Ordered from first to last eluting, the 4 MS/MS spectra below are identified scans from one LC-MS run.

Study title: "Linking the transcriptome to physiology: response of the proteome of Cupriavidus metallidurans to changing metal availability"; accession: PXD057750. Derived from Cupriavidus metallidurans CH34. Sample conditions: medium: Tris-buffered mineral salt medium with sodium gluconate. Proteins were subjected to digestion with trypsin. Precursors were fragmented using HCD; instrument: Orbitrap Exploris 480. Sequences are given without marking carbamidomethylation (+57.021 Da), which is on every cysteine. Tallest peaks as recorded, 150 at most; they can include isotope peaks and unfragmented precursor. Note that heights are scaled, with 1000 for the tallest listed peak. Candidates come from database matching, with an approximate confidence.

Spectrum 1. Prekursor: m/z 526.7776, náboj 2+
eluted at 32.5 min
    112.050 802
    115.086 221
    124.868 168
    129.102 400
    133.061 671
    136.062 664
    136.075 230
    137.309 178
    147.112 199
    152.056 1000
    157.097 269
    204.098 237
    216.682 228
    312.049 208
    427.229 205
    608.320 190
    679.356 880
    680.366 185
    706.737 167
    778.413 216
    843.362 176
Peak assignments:
133.06 → y(1)
204.10 → y(2)
608.32 → b(7)
679.36 → b(8)
778.41 → b(9)
ID: HGAGTALAVAAN [0.90]

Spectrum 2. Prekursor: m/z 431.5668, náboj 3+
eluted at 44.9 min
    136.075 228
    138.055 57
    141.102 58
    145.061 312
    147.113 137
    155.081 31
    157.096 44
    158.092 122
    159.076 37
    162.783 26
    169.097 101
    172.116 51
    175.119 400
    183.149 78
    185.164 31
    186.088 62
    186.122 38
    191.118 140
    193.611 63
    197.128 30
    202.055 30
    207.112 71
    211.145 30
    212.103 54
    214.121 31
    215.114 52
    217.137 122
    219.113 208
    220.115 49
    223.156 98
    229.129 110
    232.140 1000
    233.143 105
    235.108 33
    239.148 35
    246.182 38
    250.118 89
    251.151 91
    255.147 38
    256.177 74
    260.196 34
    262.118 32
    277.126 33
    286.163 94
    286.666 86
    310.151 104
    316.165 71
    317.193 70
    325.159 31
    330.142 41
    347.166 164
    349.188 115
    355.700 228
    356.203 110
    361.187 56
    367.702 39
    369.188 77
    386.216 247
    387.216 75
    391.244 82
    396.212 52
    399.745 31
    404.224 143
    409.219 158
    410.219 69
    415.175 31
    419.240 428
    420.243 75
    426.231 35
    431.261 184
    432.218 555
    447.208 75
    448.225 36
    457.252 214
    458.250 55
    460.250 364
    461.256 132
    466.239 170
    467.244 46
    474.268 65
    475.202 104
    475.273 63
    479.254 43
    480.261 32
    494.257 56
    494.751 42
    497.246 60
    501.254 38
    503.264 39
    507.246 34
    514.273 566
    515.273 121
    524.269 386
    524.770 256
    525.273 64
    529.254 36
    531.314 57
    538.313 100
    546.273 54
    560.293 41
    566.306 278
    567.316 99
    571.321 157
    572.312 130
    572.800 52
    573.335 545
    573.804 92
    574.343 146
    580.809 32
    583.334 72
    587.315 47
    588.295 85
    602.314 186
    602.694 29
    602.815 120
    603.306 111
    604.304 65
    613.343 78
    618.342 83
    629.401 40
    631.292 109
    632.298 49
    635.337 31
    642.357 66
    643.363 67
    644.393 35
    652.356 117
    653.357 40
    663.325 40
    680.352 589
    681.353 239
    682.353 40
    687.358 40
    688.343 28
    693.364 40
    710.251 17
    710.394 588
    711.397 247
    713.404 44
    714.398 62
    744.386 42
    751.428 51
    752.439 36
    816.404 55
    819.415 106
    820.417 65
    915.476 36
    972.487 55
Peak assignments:
175.12 → y(1)
386.22 → y(4)
193.61 → y(4)++
457.25 → y(5)
229.13 → y(5)++
514.27 → y(6)
613.34 → y(7)
256.18 → b(2)
419.24 → b(3)
566.31 → b(4)
680.35 → b(5)
524.27 → b(10)++
158.09 → y(1)-NH3
369.19 → y(4)-NH3
497.25 → y(6)-NH3
239.15 → b(2)-NH3
663.33 → b(5)-NH3
819.42 → b(7)-NH3
391.24 → a(3)
538.31 → a(4)
652.36 → a(5)
186.09 → int(GAG)
212.10 → int(AGT[-18.0106])
361.19 → int(FNV)
136.08 → Imm-Y
387.22 → y(4) M+1
420.24 → b(3) M+1
515.27 → y(6) M+1
524.77 → b(10)++ M+1
525.27 → b(10)++ M+2
653.36 → a(5) M+1
681.35 → b(5) M+1
682.35 → b(5) M+2
820.42 → b(7)-NH3 M+1
ID: RVYFNVGAGT[-18.0106]AR [0.85]

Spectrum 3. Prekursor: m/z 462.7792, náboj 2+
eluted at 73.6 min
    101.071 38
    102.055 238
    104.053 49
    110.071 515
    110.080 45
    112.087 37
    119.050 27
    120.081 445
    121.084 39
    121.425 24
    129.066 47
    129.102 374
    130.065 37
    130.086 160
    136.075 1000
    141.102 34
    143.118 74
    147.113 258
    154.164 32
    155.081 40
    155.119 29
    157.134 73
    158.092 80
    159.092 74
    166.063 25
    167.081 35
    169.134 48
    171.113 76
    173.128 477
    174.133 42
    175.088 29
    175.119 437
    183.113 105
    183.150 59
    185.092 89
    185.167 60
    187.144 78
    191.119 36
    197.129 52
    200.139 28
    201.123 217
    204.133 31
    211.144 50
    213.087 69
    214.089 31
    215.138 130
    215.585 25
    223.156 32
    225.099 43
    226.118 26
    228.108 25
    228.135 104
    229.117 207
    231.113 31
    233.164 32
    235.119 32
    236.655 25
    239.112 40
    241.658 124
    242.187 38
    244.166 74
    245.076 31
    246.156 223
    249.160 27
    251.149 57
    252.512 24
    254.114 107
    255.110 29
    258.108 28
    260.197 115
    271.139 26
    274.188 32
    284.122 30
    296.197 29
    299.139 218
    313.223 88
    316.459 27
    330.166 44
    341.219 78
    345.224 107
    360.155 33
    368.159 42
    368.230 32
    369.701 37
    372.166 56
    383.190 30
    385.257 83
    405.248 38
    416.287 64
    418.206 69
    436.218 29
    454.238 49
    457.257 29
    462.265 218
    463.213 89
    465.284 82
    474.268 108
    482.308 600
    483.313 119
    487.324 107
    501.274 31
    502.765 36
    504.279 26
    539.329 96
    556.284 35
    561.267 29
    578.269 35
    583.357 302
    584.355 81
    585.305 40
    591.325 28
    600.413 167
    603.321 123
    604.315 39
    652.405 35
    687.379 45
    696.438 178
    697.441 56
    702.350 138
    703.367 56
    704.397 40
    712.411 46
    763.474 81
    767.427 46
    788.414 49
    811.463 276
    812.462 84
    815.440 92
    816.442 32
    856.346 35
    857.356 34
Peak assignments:
175.12 → y(1)
385.26 → y(3)
482.31 → y(4)
241.66 → y(4)++
583.36 → y(5)
696.44 → y(6)
811.46 → y(7)
229.12 → b(2)
158.09 → y(1)-NH3
368.23 → y(3)-NH3
465.28 → y(4)-NH3
201.12 → a(2)
330.17 → int(DIT)
112.09 → Imm-R-NH3
483.31 → y(4) M+1
584.36 → y(5) M+1
697.44 → y(6) M+1
812.46 → y(7) M+1
ID: LDITPPLR [0.99]

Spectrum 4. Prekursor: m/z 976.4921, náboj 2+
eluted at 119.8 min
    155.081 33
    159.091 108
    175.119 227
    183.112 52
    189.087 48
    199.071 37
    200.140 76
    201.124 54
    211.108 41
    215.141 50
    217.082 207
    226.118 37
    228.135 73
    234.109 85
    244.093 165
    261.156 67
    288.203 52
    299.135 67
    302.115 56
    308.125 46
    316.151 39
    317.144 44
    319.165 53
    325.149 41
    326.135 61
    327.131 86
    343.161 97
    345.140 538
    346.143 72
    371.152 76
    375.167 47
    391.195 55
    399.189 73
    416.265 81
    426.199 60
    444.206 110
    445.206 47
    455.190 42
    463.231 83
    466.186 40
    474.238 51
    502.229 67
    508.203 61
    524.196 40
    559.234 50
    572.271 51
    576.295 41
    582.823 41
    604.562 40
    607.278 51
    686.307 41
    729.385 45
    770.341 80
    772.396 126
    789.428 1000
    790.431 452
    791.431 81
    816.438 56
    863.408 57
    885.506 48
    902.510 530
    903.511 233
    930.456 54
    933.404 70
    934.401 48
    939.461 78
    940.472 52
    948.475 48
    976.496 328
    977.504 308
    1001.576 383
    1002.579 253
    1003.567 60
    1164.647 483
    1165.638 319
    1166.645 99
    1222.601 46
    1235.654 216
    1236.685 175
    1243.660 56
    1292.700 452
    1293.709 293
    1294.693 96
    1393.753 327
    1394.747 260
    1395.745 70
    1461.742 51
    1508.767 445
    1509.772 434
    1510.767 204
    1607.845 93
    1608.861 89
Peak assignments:
175.12 → y(1)
288.20 → y(2)
416.27 → y(3)
789.43 → y(6)
902.51 → y(7)
1001.58 → y(8)
1164.65 → y(9)
582.82 → y(9)++
1292.70 → y(11)
1393.75 → y(12)
1508.77 → y(13)
1607.85 → y(14)
217.08 → b(2)
345.14 → b(3)
444.21 → b(4)
559.23 → b(5)
772.40 → y(6)-NH3
199.07 → b(2)-H2O
327.13 → b(3)-H2O
426.20 → b(4)-H2O
770.34 → b(8)-H2O
933.40 → b(9)-H2O
189.09 → a(2)
317.14 → a(3)
976.50 → precursor++
200.14 → int(QV-CO)
228.14 → int(QV)
244.09 → int(N[+0.9840]Q)
316.15 → int(VDT)
343.16 → int(N[+0.9840]QV)
391.20 → int(GAYV)
502.23 → int(PFEQ)
346.14 → b(3) M+1
445.21 → b(4) M+1
790.43 → y(6) M+1
791.43 → y(6) M+2
903.51 → y(7) M+1
934.40 → b(9)-H2O M+1
1002.58 → y(8) M+1
1293.71 → y(11) M+1
1394.75 → y(12) M+1
1395.75 → y(12) M+2
1509.77 → y(13) M+1
1510.77 → y(13) M+2
1608.86 → y(14) M+1
ID: TN[+0.9840]QVDTGAYVLPFEQLR [0.98]